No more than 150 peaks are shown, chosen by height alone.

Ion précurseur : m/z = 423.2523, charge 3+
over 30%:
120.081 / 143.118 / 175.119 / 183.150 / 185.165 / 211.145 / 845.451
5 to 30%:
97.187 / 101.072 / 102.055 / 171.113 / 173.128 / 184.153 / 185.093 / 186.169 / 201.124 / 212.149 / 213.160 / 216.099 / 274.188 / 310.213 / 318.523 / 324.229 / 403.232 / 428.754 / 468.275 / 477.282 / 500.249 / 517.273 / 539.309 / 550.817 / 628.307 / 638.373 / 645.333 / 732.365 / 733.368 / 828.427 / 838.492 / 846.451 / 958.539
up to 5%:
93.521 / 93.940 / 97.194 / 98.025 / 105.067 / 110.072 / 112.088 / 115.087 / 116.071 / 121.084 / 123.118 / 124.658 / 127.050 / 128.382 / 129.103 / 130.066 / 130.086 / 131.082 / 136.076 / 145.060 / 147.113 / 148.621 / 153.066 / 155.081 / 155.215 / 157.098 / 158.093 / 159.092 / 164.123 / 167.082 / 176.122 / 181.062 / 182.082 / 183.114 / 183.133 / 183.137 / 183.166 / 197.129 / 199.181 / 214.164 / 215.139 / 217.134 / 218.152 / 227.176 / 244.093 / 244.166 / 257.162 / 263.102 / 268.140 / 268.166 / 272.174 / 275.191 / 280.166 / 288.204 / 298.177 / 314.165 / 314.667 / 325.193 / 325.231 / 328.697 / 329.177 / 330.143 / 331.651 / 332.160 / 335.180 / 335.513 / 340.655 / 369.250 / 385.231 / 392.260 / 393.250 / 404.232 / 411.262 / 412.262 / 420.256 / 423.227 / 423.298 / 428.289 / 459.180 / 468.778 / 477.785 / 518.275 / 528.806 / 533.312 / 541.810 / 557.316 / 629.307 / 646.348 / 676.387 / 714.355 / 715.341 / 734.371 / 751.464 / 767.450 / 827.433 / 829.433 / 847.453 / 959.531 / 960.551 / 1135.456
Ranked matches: {"VIPIISQNEVR": "confident"}
Precursor error: +4.3 ppm | Explained intensity: 42% | Cleavages seen: 9 of 10 | Measured neutral mass: 1266.735 Da | Order taken from the database: V1-I2
Fragment assignments: 175.119 (y1), 274.188 (y2), 403.232 (y3), 517.273 (y4), 645.333 (y5), 732.365 (y6), 845.451 (y7), 958.539 (y8), 213.160 (b2), 310.213 (b3), 158.093 (y1-NH3), 257.162 (y2-NH3), 500.249 (y4-NH3), 628.307 (y5-NH3), 314.165 (y5-H2O²⁺), 714.355 (y6-H2O), 715.341 (y6-NH3), 827.433 (y7-H2O), 828.427 (y7-NH3), 185.165 (a2), 324.229 (int(IPI)), 330.143 (int(SQN)), 411.262 (int(PIIS)), 101.072 (immonium Q), 102.055 (immonium E), 112.088 (immonium R-NH3), 176.122 (y1+i), 186.169 (a2+i), 214.164 (b2+i), 275.191 (y2+i), 314.667 (y5-H2O²⁺+i), 325.231 (int(IPI)+i), 404.232 (y3+i), 412.262 (int(PIIS)+i), 518.275 (y4+i), 629.307 (y5-NH3+i), 733.368 (y6+i), 734.371 (y6+2i), 829.433 (y7-NH3+i), 846.451 (y7+i), 847.453 (y7+2i)

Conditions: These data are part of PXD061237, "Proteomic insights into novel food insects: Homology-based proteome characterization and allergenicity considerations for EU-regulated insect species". Six edible insect species were profiled by nanoflow LC-MS/MS to build homology-based protein databases and detect allergens. The design compares species rather than treatments. Protease for the digest: trypsin. The instrument used was Q Exactive HF.